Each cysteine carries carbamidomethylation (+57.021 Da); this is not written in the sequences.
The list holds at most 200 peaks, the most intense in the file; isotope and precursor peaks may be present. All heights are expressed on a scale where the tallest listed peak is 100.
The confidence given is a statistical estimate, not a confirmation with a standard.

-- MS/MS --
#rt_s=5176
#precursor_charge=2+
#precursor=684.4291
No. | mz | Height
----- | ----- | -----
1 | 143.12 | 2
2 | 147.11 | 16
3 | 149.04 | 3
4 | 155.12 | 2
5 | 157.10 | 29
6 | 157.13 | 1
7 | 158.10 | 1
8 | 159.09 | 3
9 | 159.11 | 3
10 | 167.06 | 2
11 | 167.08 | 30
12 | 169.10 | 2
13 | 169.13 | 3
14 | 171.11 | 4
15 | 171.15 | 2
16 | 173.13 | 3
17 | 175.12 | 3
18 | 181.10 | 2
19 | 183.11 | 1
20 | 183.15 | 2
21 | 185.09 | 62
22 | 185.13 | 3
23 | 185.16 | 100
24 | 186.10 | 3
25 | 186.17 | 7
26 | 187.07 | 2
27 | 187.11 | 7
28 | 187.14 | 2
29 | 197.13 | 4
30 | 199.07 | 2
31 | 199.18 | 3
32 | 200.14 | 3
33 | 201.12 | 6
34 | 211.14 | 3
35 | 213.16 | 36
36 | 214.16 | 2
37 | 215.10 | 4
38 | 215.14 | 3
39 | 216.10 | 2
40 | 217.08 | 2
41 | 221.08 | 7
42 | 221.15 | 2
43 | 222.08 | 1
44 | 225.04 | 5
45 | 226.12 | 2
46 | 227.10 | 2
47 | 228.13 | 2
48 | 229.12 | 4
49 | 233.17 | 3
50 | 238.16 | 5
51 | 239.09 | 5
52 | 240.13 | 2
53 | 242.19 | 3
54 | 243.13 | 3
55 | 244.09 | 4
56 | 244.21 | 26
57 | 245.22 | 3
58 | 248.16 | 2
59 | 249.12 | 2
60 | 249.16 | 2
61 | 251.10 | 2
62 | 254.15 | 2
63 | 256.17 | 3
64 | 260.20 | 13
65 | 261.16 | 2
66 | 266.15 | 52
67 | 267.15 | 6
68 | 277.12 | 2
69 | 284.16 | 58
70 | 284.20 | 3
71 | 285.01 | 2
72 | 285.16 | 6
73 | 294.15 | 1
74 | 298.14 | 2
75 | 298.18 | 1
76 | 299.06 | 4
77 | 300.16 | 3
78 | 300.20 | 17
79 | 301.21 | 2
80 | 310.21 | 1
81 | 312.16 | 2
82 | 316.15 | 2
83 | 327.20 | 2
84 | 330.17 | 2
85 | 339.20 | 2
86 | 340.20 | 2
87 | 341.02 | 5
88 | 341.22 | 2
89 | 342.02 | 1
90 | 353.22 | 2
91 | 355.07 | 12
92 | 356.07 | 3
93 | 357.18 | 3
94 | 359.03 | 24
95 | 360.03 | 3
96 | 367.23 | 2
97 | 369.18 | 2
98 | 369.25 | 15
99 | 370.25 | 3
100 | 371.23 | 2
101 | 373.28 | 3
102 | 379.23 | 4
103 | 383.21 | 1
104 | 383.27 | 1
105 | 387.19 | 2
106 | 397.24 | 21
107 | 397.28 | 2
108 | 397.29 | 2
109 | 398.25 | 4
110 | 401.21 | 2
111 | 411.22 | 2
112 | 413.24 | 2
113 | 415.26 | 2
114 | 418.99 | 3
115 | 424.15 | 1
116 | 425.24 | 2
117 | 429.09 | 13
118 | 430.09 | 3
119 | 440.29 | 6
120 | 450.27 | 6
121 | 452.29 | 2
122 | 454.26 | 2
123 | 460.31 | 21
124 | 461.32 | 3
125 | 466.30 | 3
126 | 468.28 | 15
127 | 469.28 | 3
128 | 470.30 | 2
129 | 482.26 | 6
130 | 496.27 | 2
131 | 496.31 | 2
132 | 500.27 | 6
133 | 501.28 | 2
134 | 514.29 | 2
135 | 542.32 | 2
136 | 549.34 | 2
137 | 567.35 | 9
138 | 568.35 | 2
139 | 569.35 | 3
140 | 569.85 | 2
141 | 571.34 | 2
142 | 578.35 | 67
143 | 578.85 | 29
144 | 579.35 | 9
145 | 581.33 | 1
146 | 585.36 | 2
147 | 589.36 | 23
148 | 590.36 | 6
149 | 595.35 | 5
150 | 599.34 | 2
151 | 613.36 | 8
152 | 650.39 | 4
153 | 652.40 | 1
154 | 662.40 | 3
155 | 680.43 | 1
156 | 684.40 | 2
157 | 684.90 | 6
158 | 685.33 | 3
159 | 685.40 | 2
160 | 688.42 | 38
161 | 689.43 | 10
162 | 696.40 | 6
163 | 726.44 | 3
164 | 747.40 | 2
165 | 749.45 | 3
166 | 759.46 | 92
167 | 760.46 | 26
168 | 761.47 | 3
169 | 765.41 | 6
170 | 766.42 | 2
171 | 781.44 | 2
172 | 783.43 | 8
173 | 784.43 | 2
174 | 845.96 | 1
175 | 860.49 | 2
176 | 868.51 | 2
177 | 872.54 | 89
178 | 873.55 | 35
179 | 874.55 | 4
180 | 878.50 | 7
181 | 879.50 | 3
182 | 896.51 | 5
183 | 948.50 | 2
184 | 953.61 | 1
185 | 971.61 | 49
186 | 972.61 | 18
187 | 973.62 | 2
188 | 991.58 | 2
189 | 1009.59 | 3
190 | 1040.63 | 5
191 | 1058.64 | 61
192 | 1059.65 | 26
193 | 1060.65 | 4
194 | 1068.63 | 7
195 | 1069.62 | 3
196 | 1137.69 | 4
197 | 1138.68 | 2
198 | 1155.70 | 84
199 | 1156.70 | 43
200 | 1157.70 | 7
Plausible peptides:
1. IVPSVLAVESLLK [firm, 99%]
Modified residues: none; Chemical formula: C64H114N14O18; Calculated monoisotopic mass: 1366.8436 Da; Bonds covered: 11 of 12; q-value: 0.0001; Protein: MIF4G domain-containing protein (EHI_006550, C4M0E0); Location: 211-223; Protein's organism: Entamoeba histolytica; Measured neutral mass: 1366.844 Da
Labelled peaks: 143.12 = AV-CO internal | 147.11 = y1 | 157.10 = PS-CO internal | 157.13 = LA-CO internal | 158.10 = PS-CO internal isotope | 159.11 = SV-CO internal | 167.08 = PS-H2O internal | 169.10 = SV-H2O internal | 169.13 = VP-CO internal | 171.11 = AV internal | 173.13 = SL-CO internal | 183.11 = SL-H2O internal | 185.09 = PS internal | 185.13 = LA internal | 185.16 = a2 | 186.10 = PS internal isotope | 186.17 = a2 isotope | 187.11 = SV internal | 197.13 = VP internal | 199.07 = ES-H2O internal | 201.12 = SL internal | 213.16 = b2 | 214.16 = b2 isotope | 217.08 = ES internal | 229.12 = VE internal | 242.19 = y2-H2O | 260.20 = y2 | 266.15 = VPS-H2O internal | 267.15 = VPS-H2O internal isotope | 284.16 = VPS internal | 284.20 = VLA internal | 285.16 = VPS internal isotope | 298.14 = VES-H2O internal | 300.16 = AVE internal | 310.21 = b3 | 312.16 = ESL-H2O internal | 316.15 = VES internal | 330.17 = ESL internal | 369.25 = a4 | 370.25 = a4 isotope | 371.23 = y7-H2O^2 | 373.28 = y3 | 379.23 = b4-H2O | 383.27 = VLAV internal | 387.19 = AVES internal | 397.24 = b4 | 398.25 = b4 isotope | 413.24 = LAVE internal | 460.31 = y4 | 461.32 = y4 isotope | 468.28 = PSVLA internal | 469.28 = PSVLA internal isotope | 496.31 = b5 | 567.35 = PSVLAV internal | 568.35 = PSVLAV internal isotope | 569.35 = y11-H2O^2 | 569.85 = y11-H2O^2 isotope | 571.34 = y5-H2O | 578.35 = y11^2 | 578.85 = y11^2 isotope | 579.35 = y11^2 2nd isotope | 589.36 = y5 | 590.36 = y5 isotope | 680.43 = b7 | 688.42 = y6 | 689.43 = y6 isotope | 759.46 = y7 | 760.46 = y7 isotope | 761.47 = y7 2nd isotope | 872.54 = y8 | 873.55 = y8 isotope | 874.55 = y8 2nd isotope | 971.61 = y9 | 972.61 = y9 isotope | 973.62 = y9 2nd isotope | 1040.63 = y10-H2O | 1058.64 = y10 | 1059.65 = y10 isotope | 1060.65 = y10 2nd isotope | 1137.69 = y11-H2O | 1138.68 = y11-H2O isotope | 1155.70 = y11 | 1156.70 = y11 isotope | 1157.70 = y11 2nd isotope

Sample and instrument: The material is from Entamoeba histolytica HM-1:IMSS. The sample was digested using trypsin. Spectrometer: Orbitrap Fusion Lumos.